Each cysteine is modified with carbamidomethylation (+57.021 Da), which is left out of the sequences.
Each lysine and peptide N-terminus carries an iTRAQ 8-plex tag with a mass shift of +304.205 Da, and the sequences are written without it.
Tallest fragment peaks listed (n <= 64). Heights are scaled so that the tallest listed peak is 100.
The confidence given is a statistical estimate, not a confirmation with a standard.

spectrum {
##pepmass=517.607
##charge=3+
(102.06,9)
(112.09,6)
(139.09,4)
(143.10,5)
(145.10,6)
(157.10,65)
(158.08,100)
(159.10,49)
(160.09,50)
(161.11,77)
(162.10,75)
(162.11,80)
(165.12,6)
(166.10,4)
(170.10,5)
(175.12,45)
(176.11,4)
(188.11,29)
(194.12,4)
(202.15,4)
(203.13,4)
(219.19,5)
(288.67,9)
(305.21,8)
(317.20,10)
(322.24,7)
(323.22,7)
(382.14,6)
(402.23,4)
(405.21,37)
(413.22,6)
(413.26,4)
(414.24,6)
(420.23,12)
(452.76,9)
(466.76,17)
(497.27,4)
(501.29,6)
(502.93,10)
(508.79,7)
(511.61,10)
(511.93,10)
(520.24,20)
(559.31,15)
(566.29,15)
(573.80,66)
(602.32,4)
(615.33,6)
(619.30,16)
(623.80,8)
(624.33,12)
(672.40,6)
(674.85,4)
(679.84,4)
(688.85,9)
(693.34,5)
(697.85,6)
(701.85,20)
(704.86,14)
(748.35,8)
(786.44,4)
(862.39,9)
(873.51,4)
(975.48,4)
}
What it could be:
1. DRLNEVDTER (firm)
Modified residues: only the fixed ones
Molecular formula: C56[13C]7H107N20[15N]O24
Calculated mass: 1549.8003 Da
Bonds covered: 9 of 9
From protein: AAA+ ATPase domain-containing protein (PHATRDRAFT_42728, B7FPB9)
Position in protein: 158-167
Organism: Phaeodactylum tricornutum
Measured neutral mass: 1549.799 Da
Matched peaks:
102.06	imm(E)
112.09	imm(R-17)
175.12	y1
288.67	b2^2
305.21	whole tag
402.23	b4^2
405.21	y3
420.23	b1
466.76	b5^2
511.61	p-18^3
511.93	p-17^3
520.24	y4
559.31	b2-17
566.29	y9^2
573.80	b7^2
615.33	b8-18^2
619.30	y5
624.33	b8^2
672.40	b3-17
679.84	b9-18^2
688.85	b9^2
748.35	y6
786.44	b4-17
862.39	y7
975.48	y8

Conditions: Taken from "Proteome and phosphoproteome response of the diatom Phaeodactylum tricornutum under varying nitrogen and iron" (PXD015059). The sample originates from Phaeodactylum tricornutum. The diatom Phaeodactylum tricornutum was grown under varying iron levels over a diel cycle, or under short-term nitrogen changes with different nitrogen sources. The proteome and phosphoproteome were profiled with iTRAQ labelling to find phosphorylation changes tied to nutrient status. Conditions of this sample: material: cells. Cleaved with trypsin. The data come from LTQ Orbitrap Velos.